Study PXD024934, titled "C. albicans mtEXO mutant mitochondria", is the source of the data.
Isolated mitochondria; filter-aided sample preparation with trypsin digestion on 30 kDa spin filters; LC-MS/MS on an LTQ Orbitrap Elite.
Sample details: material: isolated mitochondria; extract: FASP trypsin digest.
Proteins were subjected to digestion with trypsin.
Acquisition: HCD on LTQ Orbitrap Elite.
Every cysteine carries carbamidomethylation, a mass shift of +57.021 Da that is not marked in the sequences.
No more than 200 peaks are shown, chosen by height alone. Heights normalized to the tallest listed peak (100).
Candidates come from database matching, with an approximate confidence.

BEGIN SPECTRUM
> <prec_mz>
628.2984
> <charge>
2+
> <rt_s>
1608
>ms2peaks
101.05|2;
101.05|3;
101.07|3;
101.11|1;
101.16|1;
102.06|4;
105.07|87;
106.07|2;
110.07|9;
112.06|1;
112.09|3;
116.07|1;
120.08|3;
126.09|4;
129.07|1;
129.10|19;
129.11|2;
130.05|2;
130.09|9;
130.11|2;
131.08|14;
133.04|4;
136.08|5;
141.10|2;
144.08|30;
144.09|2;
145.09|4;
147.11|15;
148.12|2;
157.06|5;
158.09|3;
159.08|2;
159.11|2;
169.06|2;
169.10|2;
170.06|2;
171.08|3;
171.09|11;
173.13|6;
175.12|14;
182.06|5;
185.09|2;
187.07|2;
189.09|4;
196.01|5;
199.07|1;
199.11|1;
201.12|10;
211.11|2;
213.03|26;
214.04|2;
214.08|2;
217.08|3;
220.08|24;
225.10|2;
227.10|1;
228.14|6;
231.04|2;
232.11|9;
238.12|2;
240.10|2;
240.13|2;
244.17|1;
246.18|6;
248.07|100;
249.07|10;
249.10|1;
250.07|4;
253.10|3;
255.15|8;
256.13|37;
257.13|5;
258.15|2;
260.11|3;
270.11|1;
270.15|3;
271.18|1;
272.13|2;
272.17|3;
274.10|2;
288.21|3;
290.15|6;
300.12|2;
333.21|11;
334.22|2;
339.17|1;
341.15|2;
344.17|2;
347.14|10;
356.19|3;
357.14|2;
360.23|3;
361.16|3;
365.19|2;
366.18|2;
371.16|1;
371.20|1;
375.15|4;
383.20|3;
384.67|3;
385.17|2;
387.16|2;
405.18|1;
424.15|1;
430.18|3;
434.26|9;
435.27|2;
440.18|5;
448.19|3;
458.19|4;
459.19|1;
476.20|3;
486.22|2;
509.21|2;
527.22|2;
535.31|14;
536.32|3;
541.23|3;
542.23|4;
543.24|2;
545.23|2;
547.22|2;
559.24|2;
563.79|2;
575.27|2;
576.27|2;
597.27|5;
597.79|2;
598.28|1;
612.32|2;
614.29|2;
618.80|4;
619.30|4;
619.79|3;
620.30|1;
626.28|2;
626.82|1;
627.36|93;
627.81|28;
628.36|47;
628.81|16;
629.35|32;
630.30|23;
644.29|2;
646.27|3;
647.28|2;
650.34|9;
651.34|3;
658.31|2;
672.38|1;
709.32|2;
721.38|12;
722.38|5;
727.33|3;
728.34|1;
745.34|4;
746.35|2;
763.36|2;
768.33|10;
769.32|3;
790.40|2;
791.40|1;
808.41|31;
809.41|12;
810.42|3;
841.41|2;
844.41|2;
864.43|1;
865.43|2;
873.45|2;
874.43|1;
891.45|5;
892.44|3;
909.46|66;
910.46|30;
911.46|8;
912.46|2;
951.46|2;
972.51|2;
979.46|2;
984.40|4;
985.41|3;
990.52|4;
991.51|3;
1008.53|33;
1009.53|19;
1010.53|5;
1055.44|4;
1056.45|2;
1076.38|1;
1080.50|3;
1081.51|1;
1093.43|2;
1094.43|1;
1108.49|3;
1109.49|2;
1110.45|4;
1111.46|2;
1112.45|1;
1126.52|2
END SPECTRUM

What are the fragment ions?
mz,ion
101.11,K immonium
129.10,y1-H2O
130.09,y1-NH3
131.08,int SA-CO
133.04,C(cam) immonium
147.11,y1
148.12,y1 isotope
159.08,int SA
171.08,int TS-H2O
173.13,int VT-CO
187.07,int AD
189.09,int TS
199.07,int DT-H2O
201.12,int VT
217.08,int DT
220.08,a2
232.11,int CV-CO
246.18,y2
248.07,b2
249.07,b2 isotope
260.11,int CV
274.10,int SAD
333.21,y3
334.22,y3 isotope
347.14,b3
361.16,int CVT
375.15,int TSAD
430.18,b4-H2O
434.26,y4
435.27,y4 isotope
448.19,b4
535.31,y5
536.32,y5 isotope
576.27,y11-NH3^2
650.34,y6
651.34,y6 isotope
721.38,y7
722.38,y7 isotope
790.40,y8-H2O
808.41,y8
809.41,y8 isotope
810.42,y8 2nd isotope
891.45,y9-H2O
909.46,y9
910.46,y9 isotope
911.46,y9 2nd isotope
912.46,y9 3rd isotope
990.52,y10-H2O
991.51,y10-H2O isotope
1008.53,y10
1009.53,y10 isotope
1010.53,y10 2nd isotope

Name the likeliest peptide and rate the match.
SCVTSADTTSVK
ID confidence: 99%